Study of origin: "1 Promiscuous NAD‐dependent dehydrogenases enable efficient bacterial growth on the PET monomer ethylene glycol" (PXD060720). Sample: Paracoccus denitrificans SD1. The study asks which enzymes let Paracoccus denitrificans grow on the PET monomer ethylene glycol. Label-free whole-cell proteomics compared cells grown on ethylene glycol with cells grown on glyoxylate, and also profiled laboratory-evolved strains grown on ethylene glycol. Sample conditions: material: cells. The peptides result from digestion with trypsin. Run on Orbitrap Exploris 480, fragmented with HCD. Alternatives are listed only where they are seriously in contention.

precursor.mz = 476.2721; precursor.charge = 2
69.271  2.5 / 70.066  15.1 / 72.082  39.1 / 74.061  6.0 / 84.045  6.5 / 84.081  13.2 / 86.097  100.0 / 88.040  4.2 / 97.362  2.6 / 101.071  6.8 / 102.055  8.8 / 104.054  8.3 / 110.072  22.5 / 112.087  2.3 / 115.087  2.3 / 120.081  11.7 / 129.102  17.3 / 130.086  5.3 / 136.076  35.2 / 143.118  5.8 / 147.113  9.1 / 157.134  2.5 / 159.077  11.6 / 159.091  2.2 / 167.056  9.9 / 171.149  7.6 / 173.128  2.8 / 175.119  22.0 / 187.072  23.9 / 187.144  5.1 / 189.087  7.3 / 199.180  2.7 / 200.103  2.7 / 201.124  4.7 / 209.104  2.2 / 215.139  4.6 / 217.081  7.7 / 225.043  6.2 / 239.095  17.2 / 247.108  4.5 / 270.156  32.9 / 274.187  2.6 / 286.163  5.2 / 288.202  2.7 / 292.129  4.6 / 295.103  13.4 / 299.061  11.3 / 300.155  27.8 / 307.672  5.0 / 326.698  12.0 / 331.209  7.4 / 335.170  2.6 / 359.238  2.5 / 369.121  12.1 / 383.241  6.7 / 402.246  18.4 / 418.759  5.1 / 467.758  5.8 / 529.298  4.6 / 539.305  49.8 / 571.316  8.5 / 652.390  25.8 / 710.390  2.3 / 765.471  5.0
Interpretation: DALIHAGVR, 99%
Mods: none
Monoisotopic mass: 950.5298 Da
Mass error: -0.1 ppm
Share of listed intensity explained: 57%
Cleavages seen: 8 of 8
Protein match: UDP-3-O-acylglucosamine N-acyltransferase (lpxD, A1B1F2)
Protein positions: 150-158
Protein's organism: Paracoccus denitrificans
Observed mass: 950.530 Da
Stretches of unproven order: none
Assigned peaks:
175.119,y1
274.187,y2
331.209,y3
402.246,y4
539.305,y5
270.156,y5++
652.390,y6
326.698,y6++
765.471,y7
383.241,y7++
418.759,y8++
187.072,b2
300.155,b3
88.040,a1
159.077,a2
467.758,prec-NH3++
209.104,int(HA)
72.082,immonium V
86.097,immonium L/I
110.072,immonium H
112.087,immonium R-NH3